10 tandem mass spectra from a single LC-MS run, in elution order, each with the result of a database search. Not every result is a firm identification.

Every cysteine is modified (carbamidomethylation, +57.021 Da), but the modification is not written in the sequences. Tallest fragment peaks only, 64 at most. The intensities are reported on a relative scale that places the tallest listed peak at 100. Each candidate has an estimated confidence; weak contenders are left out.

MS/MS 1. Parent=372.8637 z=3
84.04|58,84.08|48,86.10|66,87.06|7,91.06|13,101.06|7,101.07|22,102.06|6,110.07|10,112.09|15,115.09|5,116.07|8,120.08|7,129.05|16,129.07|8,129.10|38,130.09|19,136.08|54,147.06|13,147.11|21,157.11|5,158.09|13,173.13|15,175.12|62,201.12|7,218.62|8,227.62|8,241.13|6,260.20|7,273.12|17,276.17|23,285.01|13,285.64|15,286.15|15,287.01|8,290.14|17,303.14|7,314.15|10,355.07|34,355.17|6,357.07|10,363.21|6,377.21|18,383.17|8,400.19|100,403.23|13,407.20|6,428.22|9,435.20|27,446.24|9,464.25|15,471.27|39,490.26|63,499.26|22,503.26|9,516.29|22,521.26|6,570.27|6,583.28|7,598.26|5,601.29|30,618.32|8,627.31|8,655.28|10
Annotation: 84.04 imm E-18, 86.10 imm L/I, 87.06 imm N, 101.07 imm Q, 102.06 imm E, 112.09 imm R-17, 157.11 y1-18, 158.09 y1-17, 175.12 y1, 241.13 b4-18^2, 273.12 y2-17, 286.15 b2, 290.14 y2, 383.17 b3-17, 400.19 b3, 403.23 y3, 471.27 a4, 490.26 y4, 499.26 b4, 601.29 y5-17, 618.32 y5
First choice: RENVQSIDR
Chance of being right: 99%
Runners-up: none in contention
Organism: Mytilus edulis
Likely also present: YRDYGSTTR [z=3] - 276.17 y2, 377.21 y3, 435.20 b3, 464.25 y4, 598.26 b4, 655.28 b5

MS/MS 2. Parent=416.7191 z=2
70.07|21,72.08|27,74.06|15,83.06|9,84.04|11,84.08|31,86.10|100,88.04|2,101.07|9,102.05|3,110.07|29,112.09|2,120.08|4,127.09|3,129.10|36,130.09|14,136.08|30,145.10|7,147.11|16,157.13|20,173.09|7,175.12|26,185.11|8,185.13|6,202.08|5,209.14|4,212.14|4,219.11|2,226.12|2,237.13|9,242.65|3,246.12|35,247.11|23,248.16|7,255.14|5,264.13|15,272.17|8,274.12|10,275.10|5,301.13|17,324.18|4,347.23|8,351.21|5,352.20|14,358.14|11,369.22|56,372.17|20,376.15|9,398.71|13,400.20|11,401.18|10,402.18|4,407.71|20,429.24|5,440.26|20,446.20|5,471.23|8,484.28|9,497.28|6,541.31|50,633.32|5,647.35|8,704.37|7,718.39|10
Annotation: 70.07 imm P, 74.06 imm T, 84.04 imm Q-17, 101.07 a1, 112.09 imm R-17, 136.08 imm Y, 175.12 y1, 255.14 y2-17, 264.13 a2, 272.17 y2, 274.12 b2-18, 275.10 b2-17, 351.21 y3-18, 352.20 y3-17, 369.22 y3, 376.15 b3-17, 407.71 precursor-18^2, 440.26 y4, 446.20 b4-18, 541.31 y5, 704.37 y6
First choice: QYTAPPR
Chance of being right: 99%
Runners-up: none in contention
Likely also present: LAYHVTK [z=2] - 147.11 y1, 185.13 b2, 248.16 y2, 347.23 y3, 484.28 y4, 647.35 y5, 718.39 y6

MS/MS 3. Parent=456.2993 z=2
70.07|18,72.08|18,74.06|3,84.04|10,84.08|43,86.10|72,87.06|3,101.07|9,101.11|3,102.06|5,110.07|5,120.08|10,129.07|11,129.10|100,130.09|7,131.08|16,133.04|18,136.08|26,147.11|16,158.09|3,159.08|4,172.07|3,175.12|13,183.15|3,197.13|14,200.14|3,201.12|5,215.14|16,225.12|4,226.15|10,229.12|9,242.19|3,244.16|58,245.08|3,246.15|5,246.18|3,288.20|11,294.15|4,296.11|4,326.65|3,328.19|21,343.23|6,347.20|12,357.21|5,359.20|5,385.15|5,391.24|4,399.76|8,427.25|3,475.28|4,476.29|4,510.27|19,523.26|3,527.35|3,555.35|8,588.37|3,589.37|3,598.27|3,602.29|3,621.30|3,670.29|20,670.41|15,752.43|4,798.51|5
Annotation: 70.07 imm P, 72.08 imm V, 84.08 imm K-17, 86.10 imm L/I, 101.11 imm K, 129.10 y1-18, 130.09 y1-17, 147.11 y1, 226.15 y2-18, 242.19 b2, 244.16 y2, 328.19 int DLV, 343.23 y3, 357.21 b3, 391.24 y7-17^2, 399.76 y7^2, 427.25 int DLVV, 670.41 y6, 798.51 y7
First choice: IKDLVVPK
Chance of being right: 50%
Runners-up: LKDLVVPK [50%]

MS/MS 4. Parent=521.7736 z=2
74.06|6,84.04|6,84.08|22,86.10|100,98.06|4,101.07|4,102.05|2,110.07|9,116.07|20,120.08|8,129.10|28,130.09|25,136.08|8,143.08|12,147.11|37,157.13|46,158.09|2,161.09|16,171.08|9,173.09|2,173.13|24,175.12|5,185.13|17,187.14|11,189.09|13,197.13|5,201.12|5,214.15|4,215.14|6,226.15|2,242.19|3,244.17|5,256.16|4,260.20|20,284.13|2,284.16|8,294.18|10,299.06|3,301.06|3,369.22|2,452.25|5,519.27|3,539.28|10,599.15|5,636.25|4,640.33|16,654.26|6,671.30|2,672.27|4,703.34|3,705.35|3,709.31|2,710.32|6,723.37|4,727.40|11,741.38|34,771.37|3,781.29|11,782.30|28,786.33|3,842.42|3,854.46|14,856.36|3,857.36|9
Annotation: 74.06 a1, 84.04 imm E-18, 84.08 imm K-17, 102.05 imm E, 129.10 y1-18, 130.09 y1-17, 147.11 y1, 173.13 a2, 201.12 b2, 226.15 y2-18, 244.17 y2, 727.40 y7, 842.42 y8
First choice: TVDPGEVTPK
Chance of being right: 90%
Runners-up: none in contention
Organism: Mytilus edulis

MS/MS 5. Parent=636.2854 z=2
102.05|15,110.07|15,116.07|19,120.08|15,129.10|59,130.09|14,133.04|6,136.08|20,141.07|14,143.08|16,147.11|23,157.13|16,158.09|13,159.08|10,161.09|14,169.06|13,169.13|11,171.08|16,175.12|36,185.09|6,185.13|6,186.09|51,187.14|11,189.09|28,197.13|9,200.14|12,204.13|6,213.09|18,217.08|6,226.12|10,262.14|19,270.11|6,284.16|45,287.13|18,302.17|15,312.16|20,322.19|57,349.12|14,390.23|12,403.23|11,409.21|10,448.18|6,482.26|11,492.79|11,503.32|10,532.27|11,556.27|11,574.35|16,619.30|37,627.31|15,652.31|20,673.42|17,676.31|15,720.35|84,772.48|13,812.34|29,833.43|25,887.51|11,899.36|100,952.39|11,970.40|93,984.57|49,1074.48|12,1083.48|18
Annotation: 120.08 imm F, 133.04 imm C(cam), 158.09 y1-17, 161.09 a2, 171.08 b2-18, 175.12 y1, 189.09 b2, 284.16 b3-18, 302.17 b3, 322.19 y2, 652.31 y5, 812.34 y6, 899.36 y7, 952.39 y8-18, 970.40 y8, 1083.48 y9
First choice: STIASCSQDFR
Chance of being right: 99%
Runners-up: none in contention
Organism: Mytilus edulis

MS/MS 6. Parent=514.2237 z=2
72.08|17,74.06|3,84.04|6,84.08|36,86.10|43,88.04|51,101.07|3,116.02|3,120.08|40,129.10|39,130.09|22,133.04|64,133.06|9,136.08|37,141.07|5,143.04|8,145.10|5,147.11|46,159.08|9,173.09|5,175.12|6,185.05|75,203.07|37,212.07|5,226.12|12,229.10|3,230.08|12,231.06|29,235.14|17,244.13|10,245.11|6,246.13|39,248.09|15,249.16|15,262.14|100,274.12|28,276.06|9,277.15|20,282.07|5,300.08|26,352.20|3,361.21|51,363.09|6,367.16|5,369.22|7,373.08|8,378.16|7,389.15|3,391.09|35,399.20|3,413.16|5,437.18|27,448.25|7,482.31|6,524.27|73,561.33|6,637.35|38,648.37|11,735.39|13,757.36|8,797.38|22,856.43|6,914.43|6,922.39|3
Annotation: 72.08 imm V, 84.08 imm K-17, 86.10 imm L/I, 88.04 a1, 129.10 y1-18, 130.09 y1-17, 133.04 imm C(cam), 136.08 imm Y, 147.11 y1, 203.07 a2, 231.06 b2, 244.13 y2-18, 245.11 y2-17, 246.13 int CL-28, 249.16 int LY-28, 262.14 y2, 274.12 int CL, 276.06 int DC, 277.15 int LY, 361.21 y3, 363.09 a3, 373.08 b3-18, 378.16 int YVD, 389.15 int DCL, 391.09 b3, 399.20 y6^2, 437.18 int CLY, 524.27 y4, 637.35 y5, 797.38 y6
First choice: DDCLYVDK
Chance of being right: 99%
Runners-up: none in contention
Organism: Mytilus edulis

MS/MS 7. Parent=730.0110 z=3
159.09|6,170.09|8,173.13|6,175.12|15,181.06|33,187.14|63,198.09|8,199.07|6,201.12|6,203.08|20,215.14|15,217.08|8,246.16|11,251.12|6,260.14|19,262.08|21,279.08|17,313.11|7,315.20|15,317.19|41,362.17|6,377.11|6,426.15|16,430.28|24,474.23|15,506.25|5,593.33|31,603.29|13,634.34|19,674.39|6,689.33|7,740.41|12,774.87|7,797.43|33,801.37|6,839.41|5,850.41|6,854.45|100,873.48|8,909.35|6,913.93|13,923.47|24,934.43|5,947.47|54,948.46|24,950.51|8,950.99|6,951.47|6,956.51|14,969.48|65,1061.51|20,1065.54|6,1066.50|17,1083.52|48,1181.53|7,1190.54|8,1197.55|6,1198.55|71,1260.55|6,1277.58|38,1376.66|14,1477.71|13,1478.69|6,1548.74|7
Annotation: 187.14 a2, 215.14 b2, 362.17 b3, 426.15 int M[Oxidation]MF, 474.23 y8^2, 506.25 y4, 634.34 y5, 774.87 y14^2, 839.41 y15-18^2, 850.41 y7, 913.93 y16^2, 947.47 y8, 1061.51 y9, 1190.54 y10, 1260.55 y11-17, 1277.58 y11, 1376.66 y12, 1477.71 y13, 1548.74 y14
First choice: TLM[Oxidation]MFATVSENPSEKETEK
Chance of being right: 99%
Runners-up: none in contention

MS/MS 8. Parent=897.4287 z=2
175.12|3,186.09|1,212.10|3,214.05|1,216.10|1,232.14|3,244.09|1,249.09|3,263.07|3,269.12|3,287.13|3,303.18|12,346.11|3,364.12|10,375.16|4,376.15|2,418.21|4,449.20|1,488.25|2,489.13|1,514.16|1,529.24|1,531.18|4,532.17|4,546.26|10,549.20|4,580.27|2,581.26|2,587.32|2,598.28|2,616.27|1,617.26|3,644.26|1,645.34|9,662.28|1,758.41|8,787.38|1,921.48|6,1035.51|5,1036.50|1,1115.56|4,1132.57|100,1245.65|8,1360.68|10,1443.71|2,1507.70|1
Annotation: 175.12 y1, 186.09 b2, 212.10 int PN, 216.10 int NT, 232.14 y2, 244.09 int QD, 249.09 int TM[Oxidation], 263.07 int M[Oxidation]D, 269.12 b3-18, 287.13 b3, 303.18 y3, 346.11 int TM[Oxidation]D-18, 364.12 int TM[Oxidation]D, 375.16 int PNY, 376.15 int M[Oxidation]DL, 418.21 y4, 488.25 int LPNY, 529.24 y5-17, 531.18 b5-18, 532.17 b5-17, 546.26 y5, 549.20 b5, 587.32 int PNYLV, 598.28 b6-64, 644.26 b6-18, 662.28 b6, 758.41 y7, 921.48 y8, 1035.51 y9, 1115.56 y10-17, 1132.57 y10, 1245.65 y11, 1360.68 y12, 1443.71 y13-64, 1507.70 y13
First choice: ANTM[Oxidation]DLPNYLVQDAGR
Chance of being right: 99%
Runners-up: none in contention
Organism: Mytilus edulis

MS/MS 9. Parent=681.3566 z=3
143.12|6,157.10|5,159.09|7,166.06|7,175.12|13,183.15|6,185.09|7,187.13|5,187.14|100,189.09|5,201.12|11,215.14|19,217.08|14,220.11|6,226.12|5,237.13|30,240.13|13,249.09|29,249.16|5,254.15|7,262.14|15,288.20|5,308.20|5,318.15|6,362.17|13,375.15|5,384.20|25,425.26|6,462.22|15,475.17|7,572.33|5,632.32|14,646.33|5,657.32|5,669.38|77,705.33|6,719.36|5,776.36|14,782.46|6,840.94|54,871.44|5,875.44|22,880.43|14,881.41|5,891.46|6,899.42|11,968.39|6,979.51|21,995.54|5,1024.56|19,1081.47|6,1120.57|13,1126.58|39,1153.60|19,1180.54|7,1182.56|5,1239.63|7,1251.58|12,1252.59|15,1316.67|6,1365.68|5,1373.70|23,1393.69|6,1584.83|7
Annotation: 175.12 y1, 185.09 b2-64, 249.09 b2, 288.20 y2, 308.20 int LPP, 362.17 b3, 425.26 y3, 572.33 y4, 657.32 int PPLGYE, 669.38 y5, 782.46 y6, 840.94 y15^2, 871.44 b8-18, 1024.56 y9, 1153.60 y10, 1316.67 y11
First choice: M[Oxidation]TLPPLGYEGGQIPFHIR
Chance of being right: 99%
Runners-up: none in contention
Organism: Mytilus edulis

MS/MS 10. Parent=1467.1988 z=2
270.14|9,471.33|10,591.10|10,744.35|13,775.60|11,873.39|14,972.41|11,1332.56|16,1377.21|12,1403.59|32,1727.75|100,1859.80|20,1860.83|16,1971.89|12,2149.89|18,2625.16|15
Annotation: 744.35 y6, 873.39 y7, 1332.56 y11, 1403.59 y12, 1727.75 y15
First choice: GVSSLLNLYQMPNIATNEDEFSFSEK
Chance of being right: 60%
Runners-up: something unlisted [40%]

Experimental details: The sample under study is from Mytilus edulis. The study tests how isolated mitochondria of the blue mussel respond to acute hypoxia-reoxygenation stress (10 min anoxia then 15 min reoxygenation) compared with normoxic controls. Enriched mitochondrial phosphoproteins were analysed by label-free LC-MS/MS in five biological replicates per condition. Conditions of this sample: material: digestive gland mitochondria; extract: phosphoprotein enrichment; treatment: normoxic control. Digestion was done with trypsin. Instrument for these spectra: Q Exactive.